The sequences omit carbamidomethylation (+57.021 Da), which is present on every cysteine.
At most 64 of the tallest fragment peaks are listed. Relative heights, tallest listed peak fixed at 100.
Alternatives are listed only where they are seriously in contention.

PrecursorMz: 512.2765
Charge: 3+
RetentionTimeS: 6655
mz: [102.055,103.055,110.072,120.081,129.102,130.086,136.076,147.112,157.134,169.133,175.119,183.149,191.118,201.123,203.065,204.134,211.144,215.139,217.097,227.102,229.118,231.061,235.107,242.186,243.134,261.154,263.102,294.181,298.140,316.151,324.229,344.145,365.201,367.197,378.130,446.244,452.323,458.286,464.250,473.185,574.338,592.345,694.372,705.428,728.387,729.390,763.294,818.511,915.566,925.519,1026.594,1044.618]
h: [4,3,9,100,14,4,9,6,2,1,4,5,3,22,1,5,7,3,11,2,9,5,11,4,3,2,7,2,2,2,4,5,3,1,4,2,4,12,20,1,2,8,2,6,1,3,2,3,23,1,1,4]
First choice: FDDIEPLLKPYGK (99%)
PTMs: none
Elemental formula: C73H111N15O21
Calculated monoisotopic mass: 1533.8079 Da
Error: -0.1 ppm
Matched intensity: 84%
Observed mass: 1533.808 Da
Matched peaks: [(102.055, "Imm-E"), (120.081, "Imm-F"), (129.102, "y1-H2O"), (130.086, "y1-NH3"), (136.076, "Imm-Y"), (147.112, "y1"), (183.149, "PL-CO internal"), (201.123, "DI-CO internal"), (203.065, "DD-CO internal"), (204.134, "y2"), (211.144, "PL internal"), (215.139, "IE-CO internal"), (227.102, "EP internal"), (229.118, "DI internal"), (231.061, "DD internal"), (235.107, "a2"), (242.186, "LK internal"), (243.134, "IE internal"), (263.102, "b2"), (324.229, "PLL internal"), (344.145, "DDI internal"), (367.197, "y3"), (378.130, "b3"), (452.323, "PLLK internal"), (458.286, "y8 2+"), (464.250, "y4"), (473.185, "DDIE internal"), (592.345, "y5"), (694.372, "y12 2+"), (705.428, "y6"), (818.511, "y7"), (915.566, "y8"), (1026.594, "y9-H2O")]

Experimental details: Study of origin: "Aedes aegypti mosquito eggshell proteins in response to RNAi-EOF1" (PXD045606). Sample source (organism): Aedes aegypti aegypti. Aedes aegypti females were injected with dsRNA against eggshell organizing factor 1 (EOF1) or a firefly luciferase control, then blood fed. Eggshells from mature follicles were isolated and their proteins compared by proteomics to find proteins changed by EOF1 knockdown. Conditions of this sample: material: eggshell from mature ovarian follicles; extract: 6 M guanidine hydrochloride extraction, gel band; time: 4 days after blood meal. The proteins were cleaved with trypsin. Instrument | Q Exactive Plus.